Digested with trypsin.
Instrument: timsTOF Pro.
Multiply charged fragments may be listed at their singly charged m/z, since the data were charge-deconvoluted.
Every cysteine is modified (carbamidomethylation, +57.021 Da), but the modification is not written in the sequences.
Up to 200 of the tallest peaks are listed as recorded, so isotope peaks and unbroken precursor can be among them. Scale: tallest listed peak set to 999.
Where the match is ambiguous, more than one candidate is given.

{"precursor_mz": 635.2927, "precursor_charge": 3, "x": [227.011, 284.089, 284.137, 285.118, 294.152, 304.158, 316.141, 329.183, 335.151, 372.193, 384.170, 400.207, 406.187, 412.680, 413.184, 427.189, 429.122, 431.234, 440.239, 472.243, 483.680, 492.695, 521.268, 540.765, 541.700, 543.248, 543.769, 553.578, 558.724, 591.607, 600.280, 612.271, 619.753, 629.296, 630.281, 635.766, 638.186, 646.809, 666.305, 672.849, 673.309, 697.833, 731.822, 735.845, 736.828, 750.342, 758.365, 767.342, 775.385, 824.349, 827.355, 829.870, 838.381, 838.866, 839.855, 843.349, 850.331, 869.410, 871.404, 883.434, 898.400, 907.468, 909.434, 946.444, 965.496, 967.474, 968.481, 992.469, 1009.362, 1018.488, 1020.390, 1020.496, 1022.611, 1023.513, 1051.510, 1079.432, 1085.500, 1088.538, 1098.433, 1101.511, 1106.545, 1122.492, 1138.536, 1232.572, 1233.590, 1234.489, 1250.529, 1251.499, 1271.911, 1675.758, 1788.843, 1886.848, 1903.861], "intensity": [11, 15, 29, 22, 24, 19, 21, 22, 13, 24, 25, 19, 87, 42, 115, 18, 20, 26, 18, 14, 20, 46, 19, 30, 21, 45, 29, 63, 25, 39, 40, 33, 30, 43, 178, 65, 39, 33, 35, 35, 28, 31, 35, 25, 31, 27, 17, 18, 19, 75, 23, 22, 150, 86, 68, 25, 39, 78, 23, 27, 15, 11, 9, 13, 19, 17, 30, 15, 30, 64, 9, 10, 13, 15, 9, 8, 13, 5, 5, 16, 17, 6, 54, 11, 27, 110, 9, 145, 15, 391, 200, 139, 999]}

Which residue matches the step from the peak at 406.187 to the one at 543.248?
Spacing 137.061 -> histidine (H), residue mass 137.059.

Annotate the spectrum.
335.151 is y2, 406.187 is y3, 543.248 is y4, 630.281 is y5, 767.342 is y6, 384.170 is y6²⁺, 824.349 is y7, 412.680 is y7²⁺, 1675.758 is y14, 838.381 is y14²⁺, 1788.843 is y15, 965.496 is b8, 540.765 is b9²⁺, 612.271 is y5-H2O, 829.870 is y14-NH3²⁺, 629.296 is p-H2O³⁺, 1903.861 is p, 440.239 is int PWR

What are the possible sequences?
#1 DLPWRPAEDGHSHACR, confident, 99%

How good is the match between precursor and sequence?
The calculated value is m/z 635.2921, and the resulting error is +1.0 ppm.

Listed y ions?
y2, y3, y4, y5, y6, y7, y14 and y15.

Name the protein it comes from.
Laminin subunit beta-2 (LAMB2, P55268), residues 330 to 345.

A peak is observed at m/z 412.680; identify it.
m/z 412.680 is assigned as y7²⁺, that is, the last 7 residues (GHSHACR), charge 2+.